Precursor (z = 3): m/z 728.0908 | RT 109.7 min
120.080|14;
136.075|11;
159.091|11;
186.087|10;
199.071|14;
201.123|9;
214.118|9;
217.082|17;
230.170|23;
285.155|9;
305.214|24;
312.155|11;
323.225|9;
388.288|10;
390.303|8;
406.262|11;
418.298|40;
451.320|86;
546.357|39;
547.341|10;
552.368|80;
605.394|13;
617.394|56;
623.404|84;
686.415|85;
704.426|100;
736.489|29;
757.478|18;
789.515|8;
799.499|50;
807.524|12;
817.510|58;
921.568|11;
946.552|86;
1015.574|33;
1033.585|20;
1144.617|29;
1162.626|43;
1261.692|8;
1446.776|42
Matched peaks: y1+ at 451.320; y2+ at 552.368; y3+ at 623.404; y4+ at 736.489; y5+ at 807.524; y6+ at 921.568; b1+ at 418.298; b2+ at 546.357; b3+ at 617.394; b4+ at 704.426; b5+ at 817.510; b6+ at 946.552; b7+ at 1033.585; b8+ at 1162.626; b9+ at 1261.692; b11+ at 1446.776; y3-H2O+ at 605.394; y5-H2O+ at 789.515; b4-H2O+ at 686.415; b5-H2O+ at 799.499; b7-H2O+ at 1015.574; b8-H2O+ at 1144.617; a1+ at 390.303; internal NA at 186.087; internal ES-H2O at 199.071; internal SL at 201.123; internal VN at 214.118; internal ES at 217.082; internal VNA at 285.155; cleaved tag at 305.214
Proposed peptides:
  (+304.21)-LQASLESEVNALATK(+304.21) | 99%
Formula: C83[13C]14H166N20[15N]4O31 | Precursor error: +0.2 ppm | Cleavages seen: 14 of 14 | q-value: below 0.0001 | Species: Mus musculus

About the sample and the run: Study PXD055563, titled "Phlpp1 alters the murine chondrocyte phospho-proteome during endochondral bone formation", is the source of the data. Sampled organism(s): Mus musculus. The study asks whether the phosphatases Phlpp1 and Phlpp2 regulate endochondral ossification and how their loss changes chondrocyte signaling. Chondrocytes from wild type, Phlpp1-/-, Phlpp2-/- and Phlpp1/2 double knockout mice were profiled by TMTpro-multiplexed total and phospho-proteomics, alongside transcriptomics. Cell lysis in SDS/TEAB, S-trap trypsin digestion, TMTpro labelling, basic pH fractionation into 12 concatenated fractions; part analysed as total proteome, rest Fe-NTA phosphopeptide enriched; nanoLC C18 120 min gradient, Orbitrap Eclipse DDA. The sample: material: chondrocytes; extract: total protein (unenriched); fraction: 06. The protein sample was treated with trypsin for digestion.